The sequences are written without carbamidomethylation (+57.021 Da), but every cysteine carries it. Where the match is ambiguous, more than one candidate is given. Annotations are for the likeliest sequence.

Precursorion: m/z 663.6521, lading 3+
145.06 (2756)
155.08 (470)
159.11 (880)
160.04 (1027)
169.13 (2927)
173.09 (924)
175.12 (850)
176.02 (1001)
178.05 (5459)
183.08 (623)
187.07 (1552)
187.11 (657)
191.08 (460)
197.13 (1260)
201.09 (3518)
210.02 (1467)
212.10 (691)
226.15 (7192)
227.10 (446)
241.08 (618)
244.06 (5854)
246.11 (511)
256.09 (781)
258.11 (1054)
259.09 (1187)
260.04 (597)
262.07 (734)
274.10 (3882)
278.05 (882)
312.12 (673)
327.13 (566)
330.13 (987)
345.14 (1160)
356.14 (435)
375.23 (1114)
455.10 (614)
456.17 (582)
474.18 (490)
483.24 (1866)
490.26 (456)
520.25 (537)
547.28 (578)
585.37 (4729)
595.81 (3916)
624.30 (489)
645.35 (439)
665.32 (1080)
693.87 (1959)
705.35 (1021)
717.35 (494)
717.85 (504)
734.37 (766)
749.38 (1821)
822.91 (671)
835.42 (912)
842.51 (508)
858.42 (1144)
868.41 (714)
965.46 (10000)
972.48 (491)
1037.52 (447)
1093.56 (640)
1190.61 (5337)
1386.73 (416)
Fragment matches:
175.12: y1
375.23: y3
490.26: y4
705.35: y6
868.41: y7
965.46: y8
483.24: y8 2+
1093.56: y9
547.28: y9 2+
1190.61: y10
595.81: y10 2+
645.35: y11 2+
1386.73: y12
693.87: y12 2+
822.91: y14 2+
858.42: y15 2+
145.06: b2
274.10: b3
345.14: b4
474.18: b5
749.38: y13-H2O 2+
256.09: b3-H2O
327.13: b4-H2O
456.17: b5-H2O
246.11: a3
169.13: PV-CO internal
173.09: EA-CO internal
183.08: EA-H2O internal
187.07: GE internal
197.13: PV internal
201.09: EA internal
226.15: PK internal
227.10: EP internal
241.08: EE-H2O internal
258.11: GEA internal
259.09: EE internal
312.12: EAE-H2O internal
330.13: EAE internal
356.14: EEP internal
Ranked matches:
#1 SGEAEEPVPKPYSQDLSR (confidence 0.99)
Error: -7.1 ppm
Matched intensity: 68%
Order taken from the database: S1-G2, S13-Q14, L16-S17

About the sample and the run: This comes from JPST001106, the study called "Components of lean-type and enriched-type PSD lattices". The sample: organism: Rattus norvegicus. The sample was digested using trypsin. Instrument: Q Exactive; fragmentation: HCD.